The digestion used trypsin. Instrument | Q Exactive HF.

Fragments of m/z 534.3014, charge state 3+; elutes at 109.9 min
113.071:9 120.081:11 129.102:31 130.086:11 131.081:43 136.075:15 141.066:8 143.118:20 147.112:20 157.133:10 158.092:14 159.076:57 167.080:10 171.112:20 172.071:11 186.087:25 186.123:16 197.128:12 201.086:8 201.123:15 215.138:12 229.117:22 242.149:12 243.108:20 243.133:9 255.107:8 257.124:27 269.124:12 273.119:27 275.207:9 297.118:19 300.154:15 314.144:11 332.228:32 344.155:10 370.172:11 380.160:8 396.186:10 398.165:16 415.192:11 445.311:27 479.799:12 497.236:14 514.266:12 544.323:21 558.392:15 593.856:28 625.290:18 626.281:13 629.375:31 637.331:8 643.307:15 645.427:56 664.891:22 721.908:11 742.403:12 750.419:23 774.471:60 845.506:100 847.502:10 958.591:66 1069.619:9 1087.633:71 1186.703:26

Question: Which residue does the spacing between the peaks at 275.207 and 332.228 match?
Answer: With a residue mass of 57.021, glycine (G) matches the gap of 57.021.

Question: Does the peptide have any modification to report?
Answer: No modification to report.

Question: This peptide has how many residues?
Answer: Peptide length = 16 residues.

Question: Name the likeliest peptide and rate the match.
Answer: TGNAAVELAESLLGKK
Assignment confidence: 99%

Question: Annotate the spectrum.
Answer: 845.506 [y8] | 1087.633 [y10] | 958.591 [y9] | 774.471 [y7] | 159.076 [b2] | 645.427 [y6] | 131.081 [a2] | 332.228 [y3] | 129.102 [y1-H2O] | 629.375 [y12^2+] | 593.856 [y11^2+] | 273.119 [b3] | 445.311 [y4] | 257.124 [int. NAA] | 1186.703 [y11] | 186.087 [int. NA] | 750.419 [y15^2+] | 664.891 [y13^2+] | 229.117 [int. VE] | 544.323 [y10^2+] | 147.112 [y1] | 171.112 [int. AV] | 243.108 [int. GNA] | 143.118 [int. AV-CO] | 625.290 [b7-H2O] | 398.165 [b5-NH3] | 186.123 [int. GK] | 643.307 [b7] | 300.154 [int. AVE] | 558.392 [y5] | 201.123 [int. SL] | 497.236 [b6-NH3] | 158.092 [int. NA-CO] | 626.281 [b7-NH3] | 479.799 [y9^2+] | 242.149 [int. AAV] | 215.138 [int. EL-CO] | 314.144 [int. GNAA] | 172.071 [int. GN] | 721.908 [y14^2+] | 130.086 [y1-NH3] | 415.192 [b5] | 344.155 [b4] | 1069.619 [y10-H2O] | 243.133 [int. EL] | 275.207 [y2] | 201.086 [int. AE] | 255.107 [b3-H2O] | 141.066 [b2-H2O]

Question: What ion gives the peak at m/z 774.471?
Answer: Ion y7 is the peak at m/z 774.471: the last 7 residues (ESLLGKK), charge 1+.

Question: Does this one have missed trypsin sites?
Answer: 1 left uncut: after K15.

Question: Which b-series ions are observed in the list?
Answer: b2, b3, b4, b5 and b7.

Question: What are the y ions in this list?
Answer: y1, y2, y3, y4, y5, y6, y7, y8, y9, y10, y11, y12, y13, y14 and y15.